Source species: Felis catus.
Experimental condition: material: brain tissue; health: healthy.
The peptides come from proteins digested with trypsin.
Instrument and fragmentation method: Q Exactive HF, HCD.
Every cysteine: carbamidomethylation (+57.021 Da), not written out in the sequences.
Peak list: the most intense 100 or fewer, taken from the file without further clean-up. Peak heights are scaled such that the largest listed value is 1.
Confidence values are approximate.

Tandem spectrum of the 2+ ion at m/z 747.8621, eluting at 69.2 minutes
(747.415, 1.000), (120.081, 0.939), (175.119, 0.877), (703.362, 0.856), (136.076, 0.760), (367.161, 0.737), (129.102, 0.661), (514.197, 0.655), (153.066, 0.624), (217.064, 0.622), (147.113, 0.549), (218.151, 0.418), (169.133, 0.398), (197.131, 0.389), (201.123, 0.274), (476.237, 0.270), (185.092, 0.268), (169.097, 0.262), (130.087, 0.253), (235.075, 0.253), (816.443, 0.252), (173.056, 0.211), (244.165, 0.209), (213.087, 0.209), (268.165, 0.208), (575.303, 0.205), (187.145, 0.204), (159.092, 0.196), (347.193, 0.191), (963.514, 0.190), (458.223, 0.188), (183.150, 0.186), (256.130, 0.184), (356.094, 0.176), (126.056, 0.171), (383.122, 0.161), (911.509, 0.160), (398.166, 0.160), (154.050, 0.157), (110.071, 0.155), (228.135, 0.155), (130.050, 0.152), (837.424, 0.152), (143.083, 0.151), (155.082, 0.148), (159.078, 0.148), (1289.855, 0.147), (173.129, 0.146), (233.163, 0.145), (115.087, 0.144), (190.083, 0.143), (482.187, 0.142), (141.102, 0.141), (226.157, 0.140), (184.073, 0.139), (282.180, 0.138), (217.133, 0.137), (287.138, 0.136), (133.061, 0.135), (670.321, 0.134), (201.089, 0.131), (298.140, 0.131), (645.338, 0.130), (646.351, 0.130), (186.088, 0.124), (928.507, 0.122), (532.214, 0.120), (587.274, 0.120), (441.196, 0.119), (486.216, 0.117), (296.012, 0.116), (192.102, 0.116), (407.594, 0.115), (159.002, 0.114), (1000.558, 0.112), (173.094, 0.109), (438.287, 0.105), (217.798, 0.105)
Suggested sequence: [-17.0265]-QSVSM[+15.9949]FLGAVEEAK - 0.99
Calculated mass: 1493.7072 Da | Precursor mass error: +1.6 ppm
Annotation: 147.113: y1, 218.151: y2, 347.193: y3, 476.237: y4, 575.303: y5, 703.362: y7, 816.443: y8, 963.514: y9, 298.140: b3, 532.214: b5, 129.102: y1-H2O, 130.087: y1-NH3, 201.123: y2-NH3, 458.223: y4-H2O, 367.161: b4-H2O, 514.197: b5-H2O, 228.135: int(GAV), 120.081: Imm-F